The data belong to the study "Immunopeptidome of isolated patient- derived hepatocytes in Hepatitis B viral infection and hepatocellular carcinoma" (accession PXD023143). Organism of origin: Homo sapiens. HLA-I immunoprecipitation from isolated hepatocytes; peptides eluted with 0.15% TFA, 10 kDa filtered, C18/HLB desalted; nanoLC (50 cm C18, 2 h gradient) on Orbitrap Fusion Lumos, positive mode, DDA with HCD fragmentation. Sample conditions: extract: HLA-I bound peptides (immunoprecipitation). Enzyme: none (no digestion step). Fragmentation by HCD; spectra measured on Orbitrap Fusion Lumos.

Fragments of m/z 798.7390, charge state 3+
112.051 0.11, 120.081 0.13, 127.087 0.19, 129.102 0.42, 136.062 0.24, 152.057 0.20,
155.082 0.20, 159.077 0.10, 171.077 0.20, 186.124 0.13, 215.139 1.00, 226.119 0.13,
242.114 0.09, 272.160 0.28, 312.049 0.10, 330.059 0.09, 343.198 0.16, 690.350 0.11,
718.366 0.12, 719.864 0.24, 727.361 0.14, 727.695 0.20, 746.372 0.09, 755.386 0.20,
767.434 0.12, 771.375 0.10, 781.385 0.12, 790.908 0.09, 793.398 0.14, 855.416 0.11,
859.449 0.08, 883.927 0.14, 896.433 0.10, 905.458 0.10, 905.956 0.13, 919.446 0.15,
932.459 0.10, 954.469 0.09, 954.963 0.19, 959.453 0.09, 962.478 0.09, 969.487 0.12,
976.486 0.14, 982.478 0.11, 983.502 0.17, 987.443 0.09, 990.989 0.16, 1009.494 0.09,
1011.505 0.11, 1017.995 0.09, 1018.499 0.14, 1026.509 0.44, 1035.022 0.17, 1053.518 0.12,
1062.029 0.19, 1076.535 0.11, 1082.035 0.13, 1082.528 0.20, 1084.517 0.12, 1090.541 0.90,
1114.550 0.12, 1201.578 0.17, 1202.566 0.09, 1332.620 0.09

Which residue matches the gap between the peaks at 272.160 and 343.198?
The match is alanine (A): gap 71.038, residue mass 71.037.

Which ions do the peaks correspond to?
215.139: y2 | 983.502: y9 | 1114.550: y10 | 1201.578: y11 | 1332.620: y12 | 962.478: y17(2+) | 990.989: y18(2+) | 1062.029: y20(2+) | 159.077: b2 | 272.160: b3 | 343.198: b4 | 905.458: b18(2+) | 969.487: b19(2+) | 1026.509: b20(2+) | 1090.541: b21(2+) | 982.478: y18-17(2+) | 1053.518: y20-17(2+) | 1017.995: b20-17(2+) | 1082.035: b21-17(2+) | 226.119: int QP | 905.956: b18(2+) M+1 | 1018.499: b20-17(2+) M+1 | 1082.528: b21-17(2+) M+1

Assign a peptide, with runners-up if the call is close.
TGLAAGAKTYKMSMANRGQNQPV
Match confidence: 99%

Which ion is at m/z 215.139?
For m/z 215.139, the assignment is y2: the last 2 residues (PV), charge 1+.

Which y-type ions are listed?
y2, y9, y10, y11, y12, y17, y18 and y20.